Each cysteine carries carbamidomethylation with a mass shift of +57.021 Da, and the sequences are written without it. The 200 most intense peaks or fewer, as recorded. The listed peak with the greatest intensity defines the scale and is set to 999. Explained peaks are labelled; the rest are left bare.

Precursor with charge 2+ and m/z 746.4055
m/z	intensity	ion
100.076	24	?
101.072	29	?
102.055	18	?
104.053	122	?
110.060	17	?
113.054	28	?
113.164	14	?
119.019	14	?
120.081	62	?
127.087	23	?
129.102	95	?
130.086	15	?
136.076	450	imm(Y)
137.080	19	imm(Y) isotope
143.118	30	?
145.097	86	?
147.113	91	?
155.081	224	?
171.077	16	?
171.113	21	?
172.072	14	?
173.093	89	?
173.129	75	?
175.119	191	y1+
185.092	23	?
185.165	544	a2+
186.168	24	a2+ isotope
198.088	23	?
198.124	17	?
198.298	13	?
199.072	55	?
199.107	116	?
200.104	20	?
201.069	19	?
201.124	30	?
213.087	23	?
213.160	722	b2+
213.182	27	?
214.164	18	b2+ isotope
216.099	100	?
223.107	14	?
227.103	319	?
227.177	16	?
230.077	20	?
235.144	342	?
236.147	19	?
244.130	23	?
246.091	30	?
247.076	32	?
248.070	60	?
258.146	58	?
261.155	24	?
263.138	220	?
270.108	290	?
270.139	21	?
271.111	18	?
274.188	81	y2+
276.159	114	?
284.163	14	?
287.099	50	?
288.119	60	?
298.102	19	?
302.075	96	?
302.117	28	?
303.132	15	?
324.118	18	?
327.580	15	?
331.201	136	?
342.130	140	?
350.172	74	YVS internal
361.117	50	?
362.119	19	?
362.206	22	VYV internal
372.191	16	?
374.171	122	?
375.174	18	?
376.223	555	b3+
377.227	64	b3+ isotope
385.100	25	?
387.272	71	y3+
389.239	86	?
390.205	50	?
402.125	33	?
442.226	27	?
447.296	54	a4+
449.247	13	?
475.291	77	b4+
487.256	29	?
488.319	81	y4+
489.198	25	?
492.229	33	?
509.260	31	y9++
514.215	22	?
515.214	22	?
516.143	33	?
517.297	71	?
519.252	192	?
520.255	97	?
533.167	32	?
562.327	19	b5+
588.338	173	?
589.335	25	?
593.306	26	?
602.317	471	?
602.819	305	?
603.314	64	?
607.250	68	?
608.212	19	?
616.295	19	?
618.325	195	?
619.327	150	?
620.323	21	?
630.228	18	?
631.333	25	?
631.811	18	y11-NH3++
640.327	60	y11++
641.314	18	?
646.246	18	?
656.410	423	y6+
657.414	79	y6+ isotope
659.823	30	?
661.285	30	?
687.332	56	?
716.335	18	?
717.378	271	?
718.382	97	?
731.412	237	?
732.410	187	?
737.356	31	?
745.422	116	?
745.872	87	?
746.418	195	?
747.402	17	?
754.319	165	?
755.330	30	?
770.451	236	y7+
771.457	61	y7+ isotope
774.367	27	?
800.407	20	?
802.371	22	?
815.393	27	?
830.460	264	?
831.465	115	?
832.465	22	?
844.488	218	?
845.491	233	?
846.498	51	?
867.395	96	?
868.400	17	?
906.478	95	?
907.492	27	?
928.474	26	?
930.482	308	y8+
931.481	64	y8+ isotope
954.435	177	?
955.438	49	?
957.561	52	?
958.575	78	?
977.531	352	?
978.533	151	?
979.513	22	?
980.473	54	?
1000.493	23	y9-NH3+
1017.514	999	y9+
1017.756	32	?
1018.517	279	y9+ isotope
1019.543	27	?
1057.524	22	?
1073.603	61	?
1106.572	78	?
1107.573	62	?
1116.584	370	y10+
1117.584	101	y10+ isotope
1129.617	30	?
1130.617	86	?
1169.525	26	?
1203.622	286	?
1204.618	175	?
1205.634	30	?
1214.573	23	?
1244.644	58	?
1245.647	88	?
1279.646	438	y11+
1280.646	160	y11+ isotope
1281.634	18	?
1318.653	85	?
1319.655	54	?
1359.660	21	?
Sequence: IVYVSCNPATLVR - 0.99
Elemental formula: C66H110N18O19S
Explained intensity: 37%
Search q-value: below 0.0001
Order taken from the database: I1-V2, P8-A9
Likely co-fragmented peptide: ATDPEFLEAQIEK [z=2] - y1+ = 147.11, b2+ = 173.09, b3+ = 288.12, y3+ = 389.24, b5+ = 514.22, y4+ = 517.30, y5+ = 588.34, b6+ = 661.29, y6+ = 717.38, b7+ = 774.37, y7+ = 830.46, y8+ = 977.53, y9+ = 1106.57, y10+ = 1203.62, y11+ = 1318.65

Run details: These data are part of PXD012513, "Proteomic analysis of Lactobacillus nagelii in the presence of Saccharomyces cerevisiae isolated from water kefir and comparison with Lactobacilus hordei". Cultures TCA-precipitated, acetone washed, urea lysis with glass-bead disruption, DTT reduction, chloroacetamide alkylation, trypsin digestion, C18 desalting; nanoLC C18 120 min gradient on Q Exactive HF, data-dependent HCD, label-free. Sample details: organism: Liquorilactobacillus hordei; strain: TMW 1.1822; material: whole culture cells; treatment: none (single culture); time: 10 hour; medium: water kefir medium. Enzyme: trypsin. MS instrument: Q Exactive HF | fragmentation: HCD.